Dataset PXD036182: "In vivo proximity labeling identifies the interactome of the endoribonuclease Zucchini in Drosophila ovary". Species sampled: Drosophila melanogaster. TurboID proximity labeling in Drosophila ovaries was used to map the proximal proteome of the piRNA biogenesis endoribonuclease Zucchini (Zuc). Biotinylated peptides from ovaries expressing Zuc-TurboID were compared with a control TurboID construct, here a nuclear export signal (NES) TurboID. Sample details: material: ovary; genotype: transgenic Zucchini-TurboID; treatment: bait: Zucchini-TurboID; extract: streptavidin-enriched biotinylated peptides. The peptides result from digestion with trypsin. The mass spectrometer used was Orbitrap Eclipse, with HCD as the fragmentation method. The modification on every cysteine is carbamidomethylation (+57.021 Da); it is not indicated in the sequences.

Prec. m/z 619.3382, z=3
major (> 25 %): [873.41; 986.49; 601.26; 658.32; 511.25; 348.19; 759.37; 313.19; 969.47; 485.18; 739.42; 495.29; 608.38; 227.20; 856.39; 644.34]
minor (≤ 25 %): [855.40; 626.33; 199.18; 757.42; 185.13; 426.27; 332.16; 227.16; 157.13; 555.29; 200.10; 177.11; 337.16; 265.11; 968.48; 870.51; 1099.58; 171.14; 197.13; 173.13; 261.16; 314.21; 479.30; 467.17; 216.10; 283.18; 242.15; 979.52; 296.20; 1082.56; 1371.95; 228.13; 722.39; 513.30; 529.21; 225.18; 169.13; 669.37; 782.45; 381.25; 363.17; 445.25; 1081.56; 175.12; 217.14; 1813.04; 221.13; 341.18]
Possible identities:
1) IAQLMSLIINTFYSNK (very high)
Molecular formula: C85H138N20O24S | Theoretical neutral mass: 1854.9914 Da | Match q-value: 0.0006 | Protein: Heat shock protein 83 (Hsp83, P02828) | Position in protein: 14-29 | Termini: one end was not made by the enzyme
Ion assignments: 261.16: y2 | 348.19: y3 | 511.25: y4 | 658.32: y5 | 759.37: y6 | 873.41: y7 | 986.49: y8 | 1099.58: y9 | 185.13: b2 | 313.19: b3 | 426.27: b4 | 644.34: b6 | 757.42: b7 | 870.51: b8 | 855.40: y7-H2O | 856.39: y7-NH3 | 968.48: y8-H2O | 969.47: y8-NH3 | 1081.56: y9-H2O | 1082.56: y9-NH3 | 626.33: b6-H2O | 739.42: b7-H2O | 157.13: a2 | 200.10: internal AQ | 216.10: internal NT | 228.13: internal IN | 242.15: internal QL | 296.20: internal SLI-H2O | 314.21: internal SLI | 332.16: internal LMS | 363.17: internal NTF | 445.25: internal LMSL